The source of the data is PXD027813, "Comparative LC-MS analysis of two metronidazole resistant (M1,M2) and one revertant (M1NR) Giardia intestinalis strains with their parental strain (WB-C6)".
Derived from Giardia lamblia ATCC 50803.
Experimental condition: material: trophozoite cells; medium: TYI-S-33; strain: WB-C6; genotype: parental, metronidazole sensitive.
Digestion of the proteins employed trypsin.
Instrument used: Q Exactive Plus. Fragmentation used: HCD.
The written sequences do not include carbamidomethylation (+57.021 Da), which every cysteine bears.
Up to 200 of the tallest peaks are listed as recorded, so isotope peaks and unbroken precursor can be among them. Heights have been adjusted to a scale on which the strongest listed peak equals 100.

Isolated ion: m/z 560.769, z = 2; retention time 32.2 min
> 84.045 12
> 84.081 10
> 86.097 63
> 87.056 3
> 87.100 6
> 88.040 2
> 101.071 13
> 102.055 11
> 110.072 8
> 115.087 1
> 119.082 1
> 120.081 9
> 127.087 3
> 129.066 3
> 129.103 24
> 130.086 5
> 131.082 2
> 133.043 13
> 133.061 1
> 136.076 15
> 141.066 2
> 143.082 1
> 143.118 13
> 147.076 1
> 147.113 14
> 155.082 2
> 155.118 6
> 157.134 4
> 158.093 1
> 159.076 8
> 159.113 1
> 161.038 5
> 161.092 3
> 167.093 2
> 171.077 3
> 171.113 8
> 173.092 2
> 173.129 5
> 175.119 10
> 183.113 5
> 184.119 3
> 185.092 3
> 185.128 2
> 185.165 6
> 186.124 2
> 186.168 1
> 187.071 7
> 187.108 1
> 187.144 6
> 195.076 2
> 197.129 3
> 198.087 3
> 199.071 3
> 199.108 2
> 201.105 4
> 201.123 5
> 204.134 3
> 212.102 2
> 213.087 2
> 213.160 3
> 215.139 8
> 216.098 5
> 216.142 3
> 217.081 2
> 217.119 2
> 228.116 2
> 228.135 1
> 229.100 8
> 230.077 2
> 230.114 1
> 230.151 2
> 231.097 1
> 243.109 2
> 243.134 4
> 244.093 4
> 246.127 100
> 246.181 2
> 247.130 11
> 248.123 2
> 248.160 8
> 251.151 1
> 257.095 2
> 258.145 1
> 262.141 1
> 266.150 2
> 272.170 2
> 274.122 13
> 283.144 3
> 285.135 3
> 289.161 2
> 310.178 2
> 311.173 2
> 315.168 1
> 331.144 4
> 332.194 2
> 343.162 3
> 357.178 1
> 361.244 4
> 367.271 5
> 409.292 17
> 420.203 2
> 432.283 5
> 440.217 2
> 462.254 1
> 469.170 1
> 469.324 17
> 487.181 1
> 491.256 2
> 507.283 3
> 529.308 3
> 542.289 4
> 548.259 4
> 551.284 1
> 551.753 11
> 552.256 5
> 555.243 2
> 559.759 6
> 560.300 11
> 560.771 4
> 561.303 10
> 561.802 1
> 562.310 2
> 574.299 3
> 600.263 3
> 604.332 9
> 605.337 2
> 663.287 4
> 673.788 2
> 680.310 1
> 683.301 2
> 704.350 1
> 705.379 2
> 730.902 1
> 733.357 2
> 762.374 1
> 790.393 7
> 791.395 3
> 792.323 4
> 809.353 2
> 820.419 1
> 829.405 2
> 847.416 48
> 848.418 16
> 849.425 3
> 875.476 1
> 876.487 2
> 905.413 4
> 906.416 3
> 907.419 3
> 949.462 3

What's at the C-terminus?
Lysine, written K.

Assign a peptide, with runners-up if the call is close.
  CIGGEGDALTK (secure, 99%)

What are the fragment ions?
- 84.045: imm E-H2O
- 84.081: imm K-NH3
- 86.097: imm L/I
- 87.100: imm L/I iso1
- 88.040: imm D
- 102.055: imm E
- 129.103: y1-H2O
- 130.086: y1-NH3
- 133.043: a1
- 143.118: int IG-CO
- 147.113: y1
- 157.134: int AL-CO
- 159.076: int GE-CO
- 171.113: int IG
- 185.128: int AL
- 187.071: int GE
- 187.144: int LT-CO
- 197.129: int LT-H2O
- 215.139: int LT
- 228.135: int IGG
- 230.151: y2-H2O
- 244.093: int GGE
- 246.127: a2
- 247.130: a2 iso1
- 248.160: y2
- 274.122: b2
- 331.144: b3
- 357.178: int IGGE
- 361.244: y3
- 432.283: y4
- 560.771: precursor 2+
- 604.332: y6
- 605.337: y6 iso1
- 790.393: y8
- 791.395: y8 iso1
- 829.405: y9-H2O
- 847.416: y9
- 848.418: y9 iso1
- 849.425: y9 iso2

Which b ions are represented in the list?
b2 and b3.

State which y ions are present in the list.
y1, y2, y3, y4, y6, y8 and y9.

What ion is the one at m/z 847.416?
That peak, m/z 847.416, is y9: the last 9 residues (GGEGDALTK), charge 1+.